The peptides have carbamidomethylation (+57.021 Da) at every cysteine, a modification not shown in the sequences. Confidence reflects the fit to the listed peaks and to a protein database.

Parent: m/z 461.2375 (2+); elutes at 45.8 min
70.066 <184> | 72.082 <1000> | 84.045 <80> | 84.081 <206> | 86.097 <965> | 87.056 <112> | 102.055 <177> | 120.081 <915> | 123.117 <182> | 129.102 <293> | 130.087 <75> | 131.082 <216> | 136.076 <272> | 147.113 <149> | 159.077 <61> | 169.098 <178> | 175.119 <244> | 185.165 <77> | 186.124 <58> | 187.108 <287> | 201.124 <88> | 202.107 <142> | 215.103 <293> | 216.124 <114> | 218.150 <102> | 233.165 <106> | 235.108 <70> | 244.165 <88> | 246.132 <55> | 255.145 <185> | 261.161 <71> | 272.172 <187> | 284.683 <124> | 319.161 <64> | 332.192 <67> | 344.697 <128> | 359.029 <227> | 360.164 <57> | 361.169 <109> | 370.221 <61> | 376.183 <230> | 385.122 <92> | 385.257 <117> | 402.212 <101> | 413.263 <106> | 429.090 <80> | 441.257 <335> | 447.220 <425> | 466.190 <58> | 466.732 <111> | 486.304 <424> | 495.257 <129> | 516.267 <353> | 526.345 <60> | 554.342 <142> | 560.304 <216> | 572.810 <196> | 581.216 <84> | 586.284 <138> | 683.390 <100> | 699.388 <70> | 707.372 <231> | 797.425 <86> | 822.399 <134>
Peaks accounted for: 147.113: y1; 319.161: y3; 376.183: y4; 447.220: y5; 560.304: y6; 707.372: y7; 822.399: y8; 215.103: b2; 129.102: y1-18; 130.087: y1-17; 187.108: a2; 233.165: int. FL-28; 261.161: int. FL; 72.082: imm V; 84.081: imm K-17; 86.097: imm L/I; 120.081: imm F
Candidates, best first:
* VDFLAGGDK	almost certain
Mods: none; Error: +0.1 ppm; Backbone bonds with an ion: 7 of 8; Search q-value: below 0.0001; Measured neutral mass: 920.460 Da; Stretches of unproven order: G7-D8
Probable co-eluting peptide: RVNALENVTIPR, 3+, precursor 461.27. Ions: 175.119: y1; 272.172: y2; 370.221: b3; 385.257: y3; 441.257: b4; 486.304: y4; 554.342: b5; 797.425: b7

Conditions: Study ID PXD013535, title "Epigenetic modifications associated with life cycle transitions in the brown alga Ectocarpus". The sample analysed here came from Ectocarpus siliculosus. Sample conditions: strain: Ec32; material: histones from isolated nuclei; extract: acid-extracted histones, SDS-PAGE gel band, protease digest. The digest was prepared with trypsin. MS2 spectra: HCD, acquired on Q Exactive HF-X.